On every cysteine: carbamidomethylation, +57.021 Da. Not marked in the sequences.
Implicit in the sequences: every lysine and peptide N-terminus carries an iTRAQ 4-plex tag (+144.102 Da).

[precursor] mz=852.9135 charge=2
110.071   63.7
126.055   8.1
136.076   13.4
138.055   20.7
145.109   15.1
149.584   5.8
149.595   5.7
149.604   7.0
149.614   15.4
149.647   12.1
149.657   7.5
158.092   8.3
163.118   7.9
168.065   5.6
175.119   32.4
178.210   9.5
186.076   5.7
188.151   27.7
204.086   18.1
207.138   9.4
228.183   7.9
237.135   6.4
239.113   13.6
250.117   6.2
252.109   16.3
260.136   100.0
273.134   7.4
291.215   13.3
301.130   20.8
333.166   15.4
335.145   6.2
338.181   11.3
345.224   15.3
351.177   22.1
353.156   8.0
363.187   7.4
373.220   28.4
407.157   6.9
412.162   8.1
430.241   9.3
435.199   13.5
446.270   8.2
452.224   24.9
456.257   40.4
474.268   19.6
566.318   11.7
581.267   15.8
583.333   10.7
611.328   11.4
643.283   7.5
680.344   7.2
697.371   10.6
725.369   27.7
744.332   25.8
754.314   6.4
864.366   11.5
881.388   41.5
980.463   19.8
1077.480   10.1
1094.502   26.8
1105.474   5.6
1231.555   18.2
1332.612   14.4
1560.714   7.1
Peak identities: 175.119 = y1, 338.181 = y2, 452.224 = y3, 581.267 = y4, 744.332 = y5, 881.388 = y6, 980.463 = y7, 1094.502 = y8, 1231.555 = y9, 1332.612 = y10, 260.136 = b1, 373.220 = b2, 474.268 = b3, 611.328 = b4, 725.369 = b5, 158.092 = y1-NH3, 435.199 = y3-NH3, 864.366 = y6-NH3, 1077.480 = y8-NH3, 456.257 = b3-H2O, 345.224 = a2, 446.270 = a3, 583.333 = a4, 697.371 = a5, 237.135 = VH internal, 239.113 = TH internal, 252.109 = HN internal, 273.134 = HY-CO internal, 301.130 = HY internal, 335.145 = THN-H2O internal, 351.177 = HNV internal, 353.156 = THN internal, 407.157 = YEN internal, 110.071 = imm. H, 136.076 = imm. Y, 145.109 = tag ion
Candidates: {"DITHNVHYENYR": "confident"}
Mods: only the fixed ones
Theoretical neutral mass: 1703.8138 Da
Intensity explained: 73%
Order not shown by the fragments: none

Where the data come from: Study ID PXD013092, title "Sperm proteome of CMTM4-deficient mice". The sample originates from Mus musculus. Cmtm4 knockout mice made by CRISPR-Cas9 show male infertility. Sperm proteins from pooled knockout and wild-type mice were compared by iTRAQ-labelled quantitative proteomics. The proteins had been digested by trypsin. The measurements were made on Q Exactive.